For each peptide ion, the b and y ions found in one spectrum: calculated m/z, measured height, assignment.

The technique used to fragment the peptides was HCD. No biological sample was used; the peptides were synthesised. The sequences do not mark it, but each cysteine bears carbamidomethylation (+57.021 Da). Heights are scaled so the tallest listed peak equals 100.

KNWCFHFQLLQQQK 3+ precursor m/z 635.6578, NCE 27
147.11 [23.1][y1+] 275.17 [15.4][y2+] 403.23 [7.7][y3+] 437.19 [30.8][b6++] 510.73 [7.7][b7++] 531.29 [23.1][y4+]
574.76 [38.5][b8++] 585.32 [7.7][y9++] 631.30 [30.8][b9++] 644.37 [30.8][y5+] 658.86 [7.7][y10++] 687.84 [30.8][b10++]
736.32 [7.7][b5+] 738.87 [30.8][y11++] 751.87 [30.8][b11++] 757.46 [38.5][y6+] 815.90 [23.1][b12++] 831.91 [46.1][y12++]
873.38 [23.1][b6+] 885.52 [30.8][y7+] 888.94 [100.0][y13++] 1032.58 [23.1][y8+]

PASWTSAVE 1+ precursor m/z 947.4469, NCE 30
169.10 [34.0][b2+] 247.13 [13.0][y2+] 256.13 [100.0][b3+] 442.21 [38.0][b4+] 543.26 [38.0][b5+] 630.29 [13.0][b6+]
701.33 [61.0][b7+] 779.36 [8.0][y7+] 800.39 [24.0][b8+]

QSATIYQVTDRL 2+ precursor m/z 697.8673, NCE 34
132.10 [1.0][y1+] 216.10 [15.0][b2+] 287.14 [10.0][b3+] 288.20 [29.0][y2+] 388.18 [6.0][b4+] 403.23 [6.0][y3+]
501.27 [1.0][b5+] 504.28 [23.0][y4+] 603.35 [25.0][y5+] 632.32 [11.0][b11++] 731.40 [34.0][y6+] 894.47 [100.0][y7+]
1007.55 [27.0][y8+] 1108.60 [28.0][y9+] 1179.64 [25.0][y10+] 1266.67 [11.0][y11+]

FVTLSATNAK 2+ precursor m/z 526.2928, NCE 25
247.14 [44.0][b2+] 332.19 [2.0][y3+] 348.19 [14.0][b3+] 403.22 [5.0][y8++] 433.24 [4.0][y4+] 452.76 [1.0][y9++]
461.28 [1.0][b4+] 504.28 [9.0][y5+] 548.31 [1.0][b5+] 591.31 [41.0][y6+] 704.39 [19.0][y7+] 805.44 [100.0][y8+]
904.51 [4.0][y9+]

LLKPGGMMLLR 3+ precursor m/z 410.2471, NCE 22
175.12 [4.0][y1+] 201.15 [3.0][y3++] 227.18 [9.0][b2+] 266.67 [7.0][y4++] 288.20 [13.0][y2+] 332.19 [1.0][y5++]
349.21 [3.0][b7++] 401.29 [33.0][y3+] 437.74 [36.0][y8++] 501.78 [100.0][y9++] 532.33 [32.0][y4+] 558.33 [47.0][y10++]
566.37 [8.0][b6+] 663.37 [2.0][y5+] 697.41 [17.0][b7+] 777.41 [5.0][y7+] 828.45 [5.0][b8+] 874.46 [48.0][y8+]

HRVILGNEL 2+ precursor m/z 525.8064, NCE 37
132.10 [31.0][y1+] 253.66 [28.0][b4++] 294.17 [25.0][b2+] 310.21 [20.0][b5++] 338.72 [18.0][b6++] 393.24 [22.0][b3+]
395.74 [33.0][b7++] 460.26 [12.0][b8++] 506.32 [54.0][b4+] 619.40 [27.0][b5+] 676.43 [55.0][b6+] 790.47 [100.0][b7+]
919.51 [19.0][b8+]

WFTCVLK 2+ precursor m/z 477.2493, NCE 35
147.11 [84.0][y1+] 260.20 [85.0][y2+] 334.15 [4.0][b2+] 359.27 [24.0][y3+] 519.30 [29.0][y4+] 620.34 [75.0][y5+]
767.41 [100.0][y6+] 807.39 [3.0][b6+]

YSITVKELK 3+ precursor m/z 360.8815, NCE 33
147.11 [53.0][y1+] 251.10 [7.0][b2+] 260.20 [40.0][y2+] 308.71 [3.0][y5++] 359.23 [22.0][y6++] 389.24 [32.0][y3+]
415.77 [3.0][y7++] 465.23 [1.0][b4+] 517.33 [67.0][y4+] 616.40 [30.0][y5+] 717.45 [100.0][y6+]

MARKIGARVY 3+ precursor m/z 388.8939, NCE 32
182.08 [10.0][y1+] 281.15 [1.0][y2+] 300.69 [12.0][b5++] 329.20 [2.0][b6++] 359.19 [3.0][b3+] 403.75 [1.0][y7++]
437.25 [3.0][y3+] 442.77 [4.0][b8++] 481.80 [7.0][y8++] 487.28 [22.0][b4+] 508.29 [6.0][y4+] 517.32 [100.0][y9++]
565.31 [57.0][y5+] 678.39 [6.0][y6+] 806.49 [3.0][y7+]

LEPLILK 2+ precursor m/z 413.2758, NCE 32
147.11 [20.0][y1+] 243.13 [44.0][b2+] 260.20 [38.0][y2+] 292.21 [45.0][y5++] 373.28 [34.0][y3+] 453.27 [1.0][b4+]
486.36 [18.0][y4+] 583.42 [100.0][y5+] 712.46 [5.0][y6+]

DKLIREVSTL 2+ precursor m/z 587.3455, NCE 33
132.10 [24.0][y1+] 233.15 [45.0][y2+] 244.13 [31.0][b2+] 313.70 [1.0][b5++] 320.18 [5.0][y3+] 357.21 [25.0][b3+]
378.22 [3.0][b6++] 427.76 [8.0][b7++] 470.30 [7.0][b4+] 471.27 [8.0][b8++] 521.80 [11.0][b9++] 529.83 [10.0][y9++]
626.40 [6.0][b5+] 704.39 [30.0][y6+] 755.44 [15.0][b6+] 817.48 [66.0][y7+] 854.51 [30.0][b7+] 930.56 [100.0][y8+]
941.54 [23.0][b8+] 1042.59 [10.0][b9+]